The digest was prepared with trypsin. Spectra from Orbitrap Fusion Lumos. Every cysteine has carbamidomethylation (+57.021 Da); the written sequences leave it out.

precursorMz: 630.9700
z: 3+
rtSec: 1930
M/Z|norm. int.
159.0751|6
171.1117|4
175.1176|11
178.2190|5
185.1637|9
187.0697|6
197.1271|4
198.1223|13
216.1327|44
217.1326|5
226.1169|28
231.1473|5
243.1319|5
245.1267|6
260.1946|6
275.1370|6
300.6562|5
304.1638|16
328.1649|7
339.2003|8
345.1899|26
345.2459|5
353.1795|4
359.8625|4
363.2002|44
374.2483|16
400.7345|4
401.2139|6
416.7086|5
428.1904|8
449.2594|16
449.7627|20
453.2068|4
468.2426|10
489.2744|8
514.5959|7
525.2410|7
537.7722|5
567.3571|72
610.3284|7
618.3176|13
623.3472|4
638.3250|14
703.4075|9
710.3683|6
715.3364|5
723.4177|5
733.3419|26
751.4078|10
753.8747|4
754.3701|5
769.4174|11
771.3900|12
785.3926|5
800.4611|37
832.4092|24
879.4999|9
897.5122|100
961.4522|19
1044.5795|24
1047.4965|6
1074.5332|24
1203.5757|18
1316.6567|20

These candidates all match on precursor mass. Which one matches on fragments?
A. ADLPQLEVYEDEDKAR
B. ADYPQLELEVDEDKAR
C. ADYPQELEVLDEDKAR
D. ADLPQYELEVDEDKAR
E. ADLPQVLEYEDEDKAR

Option B. Matched b and y ions per candidate: 6 for A, 14 for B, 10 for C, 12 for D and 6 for E.

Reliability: very high, 99%
Fragment annotation: 733.3419 (y(6)+) | 832.4092 (y(7)+) | 1074.5332 (y(9)+) | 1316.6567 (y(11)+) | 961.4522 (y(8)+) | 1203.5757 (y(10)+) | 374.2483 (y(3)+) | 618.3176 (y(5)+) | 771.3900 (y(13)++) | 175.1176 (y(1)+) | 468.2426 (int(PQLE)) | 339.2003 (int(PQL)) | 489.2744 (y(4)+) | 514.5959 (y(13)+++) | 187.0697 (b(2)+) | 710.3683 (int(PQLELE)) | 159.0751 (a(2)+) | 715.3364 (y(6)-H2O+) | 537.7722 (y(9)++) | 416.7086 (y(7)++) | 300.6562 (y(5)-H2O++)